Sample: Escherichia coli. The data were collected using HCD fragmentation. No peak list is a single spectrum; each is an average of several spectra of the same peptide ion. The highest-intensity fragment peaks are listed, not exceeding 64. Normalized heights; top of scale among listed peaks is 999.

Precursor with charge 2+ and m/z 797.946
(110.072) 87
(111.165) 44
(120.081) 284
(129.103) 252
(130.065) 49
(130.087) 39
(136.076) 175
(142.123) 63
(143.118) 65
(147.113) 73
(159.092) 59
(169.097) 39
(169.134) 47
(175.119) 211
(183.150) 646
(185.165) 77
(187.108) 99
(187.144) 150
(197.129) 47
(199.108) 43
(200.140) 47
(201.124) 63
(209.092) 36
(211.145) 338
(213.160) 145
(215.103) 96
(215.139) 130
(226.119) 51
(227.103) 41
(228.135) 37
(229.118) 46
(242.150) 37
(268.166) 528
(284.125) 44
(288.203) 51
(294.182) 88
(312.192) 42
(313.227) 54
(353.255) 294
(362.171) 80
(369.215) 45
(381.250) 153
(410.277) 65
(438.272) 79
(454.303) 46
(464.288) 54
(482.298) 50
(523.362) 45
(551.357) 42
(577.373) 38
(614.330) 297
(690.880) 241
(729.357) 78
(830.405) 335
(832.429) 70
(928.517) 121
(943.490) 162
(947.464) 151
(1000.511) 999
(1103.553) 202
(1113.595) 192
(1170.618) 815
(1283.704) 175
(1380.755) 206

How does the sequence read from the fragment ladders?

Precursor neutral mass is 1593.877 Da (m/z 797.946, charge state 2+).

In the y series, reading runs from the C-terminus and begins at water plus a proton (19.018):
y1 175.119: +156.101 = R
y2 288.203: +113.084 = L/I
y4 614.330: +326.127 = maybe Y + Y
y5 729.357: +115.027 = D
y6 830.405: +101.048 = T
y7 943.490: +113.085 = L/I
y8 1000.511: +57.021 = G
y9 1113.595: +113.084 = L/I
y10 1170.618: +57.023 = G
y11 1283.704: +113.086 = L/I
y12 1380.755: +97.051 = P
Last y ion to MH+: 214.13 = perhaps L/I + T (order unknown)

b series from the N-terminal end, starting value H+ (1.007):
b2 215.139: +214.132 = perhaps L/I + T (order unknown)
b3 312.192: +97.053 = P
b5 482.298: +170.106 = perhaps A + V, or G + L/I (order unknown)

Putting the steps together: {214.132}PLGLGLTD{326.127}LR. This is not a full sequence. Any L could be I.

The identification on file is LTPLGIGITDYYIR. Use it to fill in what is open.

- LT: calculated 214.132, observed 214.132
- YY: calculated 326.127, observed 326.127
Peptide mass: 1593.877 Da (calculated).

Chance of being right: 99%
Ions assigned: 175.119 y1; 288.203 y2; 614.330 y4; 729.357 y5; 830.405 y6; 943.490 y7; 1000.511 y8; 1113.595 y9; 1170.618 y10; 1283.704 y11; 1380.755 y12; 690.880 y12 2+; 215.139 b2; 312.192 b3; 482.298 b5; 197.129 b2-H2O; 294.182 b3-H2O; 464.288 b5-H2O; 577.373 b6-H2O; 187.144 a2; 454.303 a5; 183.150 internal PL-CO; 199.108 internal TP; 211.145 internal PL; 228.135 internal GIG; 268.166 internal PLG; 369.215 internal TPLG; 381.250 internal PLGI; 438.272 internal PLGIG; 551.357 internal PLGIGI; 136.076 imm. Y